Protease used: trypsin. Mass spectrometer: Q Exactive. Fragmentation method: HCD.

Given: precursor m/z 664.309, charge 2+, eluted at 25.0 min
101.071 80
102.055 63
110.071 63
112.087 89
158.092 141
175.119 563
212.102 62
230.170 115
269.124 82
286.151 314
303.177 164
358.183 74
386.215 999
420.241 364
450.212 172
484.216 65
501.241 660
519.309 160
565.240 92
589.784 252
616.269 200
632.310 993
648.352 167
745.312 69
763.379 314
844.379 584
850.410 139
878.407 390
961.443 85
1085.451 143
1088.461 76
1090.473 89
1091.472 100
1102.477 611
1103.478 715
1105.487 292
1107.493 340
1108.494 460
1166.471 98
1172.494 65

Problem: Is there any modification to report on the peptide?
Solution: Yes, it is modified: a TMTpro tag on the N-terminus and oxidation on M6.

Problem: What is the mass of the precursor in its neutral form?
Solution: Evaluating 2 × (m/z − 1.00728) gives 1326.603 Da.

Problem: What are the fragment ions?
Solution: [(101.071, "Imm-Q"), (102.055, "Imm-E"), (112.087, "Imm-R-17"), (158.092, "y1-17"), (175.119, "y1"), (286.151, "y2-17"), (303.177, "y2"), (386.215, "y3-64"), (420.241, "b1"), (450.212, "y3"), (501.241, "y4-64"), (519.309, "b2"), (565.240, "y4"), (616.269, "y5-64"), (632.310, "parent-64^2"), (648.352, "b3"), (745.312, "y6-64"), (763.379, "b4"), (844.379, "y7-64"), (850.410, "a5"), (878.407, "b5"), (961.443, "b6-64")]

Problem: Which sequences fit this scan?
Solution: [TMTpro]-DVEDDM[Oxidation]QR
ID confidence: very high, 99%
Other contenders: nothing close